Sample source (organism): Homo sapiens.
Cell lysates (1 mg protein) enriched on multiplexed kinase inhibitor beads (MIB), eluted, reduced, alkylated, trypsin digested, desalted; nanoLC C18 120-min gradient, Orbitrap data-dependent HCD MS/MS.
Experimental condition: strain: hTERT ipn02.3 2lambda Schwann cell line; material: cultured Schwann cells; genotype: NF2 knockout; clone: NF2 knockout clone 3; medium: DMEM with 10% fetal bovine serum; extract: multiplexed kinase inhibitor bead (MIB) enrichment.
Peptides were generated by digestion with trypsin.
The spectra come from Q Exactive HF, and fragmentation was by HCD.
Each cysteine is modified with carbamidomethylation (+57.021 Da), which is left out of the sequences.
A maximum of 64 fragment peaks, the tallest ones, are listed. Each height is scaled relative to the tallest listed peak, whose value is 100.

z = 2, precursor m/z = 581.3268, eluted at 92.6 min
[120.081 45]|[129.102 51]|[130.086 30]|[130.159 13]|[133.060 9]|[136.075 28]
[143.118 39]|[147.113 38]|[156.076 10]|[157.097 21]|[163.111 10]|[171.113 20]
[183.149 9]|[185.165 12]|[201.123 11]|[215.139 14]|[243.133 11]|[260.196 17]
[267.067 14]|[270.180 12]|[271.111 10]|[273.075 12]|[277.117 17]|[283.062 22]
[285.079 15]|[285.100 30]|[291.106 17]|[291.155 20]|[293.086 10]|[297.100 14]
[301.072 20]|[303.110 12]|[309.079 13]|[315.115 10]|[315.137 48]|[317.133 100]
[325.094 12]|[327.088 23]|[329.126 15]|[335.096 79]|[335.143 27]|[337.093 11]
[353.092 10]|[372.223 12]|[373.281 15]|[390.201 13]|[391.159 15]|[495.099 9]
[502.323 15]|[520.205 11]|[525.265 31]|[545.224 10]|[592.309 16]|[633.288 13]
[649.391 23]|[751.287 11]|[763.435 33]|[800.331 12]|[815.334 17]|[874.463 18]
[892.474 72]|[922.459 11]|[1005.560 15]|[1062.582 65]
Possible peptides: {"VGIENFELLK": "firm, 99%"}
Modified residues: none
Formula: C54H88N12O16
Calculated mass: 1160.6441 Da
Mass error: -4.4 ppm
Intensity explained: 36%
Bonds covered: 9 of 9
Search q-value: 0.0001
Neutral mass: 1160.639 Da
Residues the ladder does not order: none
Ion assignments: {"120.08": "imm F", "129.10": "a_2", "130.09": "y_1-NH3", "147.11": "y_1", "157.10": "b_2", "260.20": "y_2", "270.18": "b_3", "373.28": "y_3", "390.20": "int(FEL)", "391.16": "int(ENF)", "502.32": "y_4", "520.21": "int(ENFE)", "649.39": "y_5", "763.44": "y_6", "874.46": "y_7-H2O", "892.47": "y_7", "1005.56": "y_8", "1062.58": "y_9"}